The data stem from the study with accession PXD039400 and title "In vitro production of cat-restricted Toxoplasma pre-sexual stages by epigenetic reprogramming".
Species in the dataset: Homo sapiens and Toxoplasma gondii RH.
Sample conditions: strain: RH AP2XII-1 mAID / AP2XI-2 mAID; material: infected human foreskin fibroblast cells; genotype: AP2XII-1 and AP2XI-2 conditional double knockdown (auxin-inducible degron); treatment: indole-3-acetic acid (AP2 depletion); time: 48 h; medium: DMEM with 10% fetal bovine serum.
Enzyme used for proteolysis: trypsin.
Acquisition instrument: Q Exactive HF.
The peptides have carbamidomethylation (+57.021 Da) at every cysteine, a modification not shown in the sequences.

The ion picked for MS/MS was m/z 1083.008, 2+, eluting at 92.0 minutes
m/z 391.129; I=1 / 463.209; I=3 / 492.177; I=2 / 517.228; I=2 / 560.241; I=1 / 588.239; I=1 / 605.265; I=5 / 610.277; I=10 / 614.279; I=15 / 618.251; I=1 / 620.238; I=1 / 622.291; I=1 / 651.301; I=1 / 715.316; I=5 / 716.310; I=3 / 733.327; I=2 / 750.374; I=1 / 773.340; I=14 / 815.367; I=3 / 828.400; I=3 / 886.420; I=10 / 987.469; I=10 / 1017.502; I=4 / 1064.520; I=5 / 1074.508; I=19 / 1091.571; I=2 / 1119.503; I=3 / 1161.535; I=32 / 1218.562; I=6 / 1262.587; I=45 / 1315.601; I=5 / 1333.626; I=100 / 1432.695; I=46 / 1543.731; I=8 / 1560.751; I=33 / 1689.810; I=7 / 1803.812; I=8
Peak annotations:
- y3+, 463.209
- y4+, 610.277
- y5+, 773.340
- y6+, 886.420
- y7+, 987.469
- y8+, 1074.508
- y9+, 1161.535
- y10+, 1262.587
- y11+, 1333.626
- y12+, 1432.695
- y13+, 1560.751
- y14+, 1689.810
- y15+, 1803.812
- b5+, 605.265
- b6+, 733.327
- y11-H2O+, 1315.601
- y13-NH3+, 1543.731
- b5-NH3+, 588.239
- b6-H2O+, 715.316
- b7-NH3+, 815.367
- int M(+15.99)NE, 391.129
- int TM(+15.99)NE, 492.177
Candidate sequences: {"LTM(+15.99)NEQVATSSTLYFQCR": "almost certain"}
Calculated monoisotopic mass: 2163.9929 Da | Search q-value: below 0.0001 | Protein match: SAG-related sequence protein SRS48Q (TGVEG_442290, V4Z6T0) | Protein's organism: Toxoplasma gondii | Observed mass: 2164.001 Da | Order taken from the database: L1-M3, Q16-R18